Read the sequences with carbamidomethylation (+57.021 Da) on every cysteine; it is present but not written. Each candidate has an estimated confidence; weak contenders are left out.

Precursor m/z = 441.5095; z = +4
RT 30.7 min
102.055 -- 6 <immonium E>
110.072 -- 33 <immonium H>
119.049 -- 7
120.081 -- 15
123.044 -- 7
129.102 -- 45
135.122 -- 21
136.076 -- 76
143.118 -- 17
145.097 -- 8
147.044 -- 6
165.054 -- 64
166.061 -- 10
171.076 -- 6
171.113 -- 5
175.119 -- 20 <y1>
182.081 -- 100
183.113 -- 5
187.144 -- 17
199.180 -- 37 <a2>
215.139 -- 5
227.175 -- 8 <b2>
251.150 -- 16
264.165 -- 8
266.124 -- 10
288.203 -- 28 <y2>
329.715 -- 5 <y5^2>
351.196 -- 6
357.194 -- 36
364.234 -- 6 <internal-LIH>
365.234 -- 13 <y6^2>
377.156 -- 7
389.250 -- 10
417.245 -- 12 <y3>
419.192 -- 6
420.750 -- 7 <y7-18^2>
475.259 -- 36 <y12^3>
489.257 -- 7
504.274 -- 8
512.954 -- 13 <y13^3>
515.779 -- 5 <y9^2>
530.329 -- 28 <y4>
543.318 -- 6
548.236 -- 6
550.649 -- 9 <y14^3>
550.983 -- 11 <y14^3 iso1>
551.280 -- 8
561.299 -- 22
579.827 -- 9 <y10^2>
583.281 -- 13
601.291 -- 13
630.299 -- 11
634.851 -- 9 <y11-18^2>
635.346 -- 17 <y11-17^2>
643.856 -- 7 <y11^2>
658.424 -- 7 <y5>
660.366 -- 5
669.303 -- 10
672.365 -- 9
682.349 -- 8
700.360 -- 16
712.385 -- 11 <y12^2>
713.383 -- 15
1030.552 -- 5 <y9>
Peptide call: ILIHQKGDEAKLEIR 0.99
Modifications: none
Molecular formula: C78H135N23O23
Calculated monoisotopic mass: 1762.0101 Da
Matched intensity: 34%
Bonds covered: 12 of 14
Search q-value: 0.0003
Protein: Titin (Ttn, A2ASS6)
Residues: 9389-9403
Taxon: Mus musculus
Observed mass: 1762.009 Da
Residues the ladder does not order: G7-E9

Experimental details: Species of origin: Mus musculus. Sample details: treatment: pulsed SILAC heavy lysine diet. Proteins were digested with trypsin. Ions fragmented via HCD.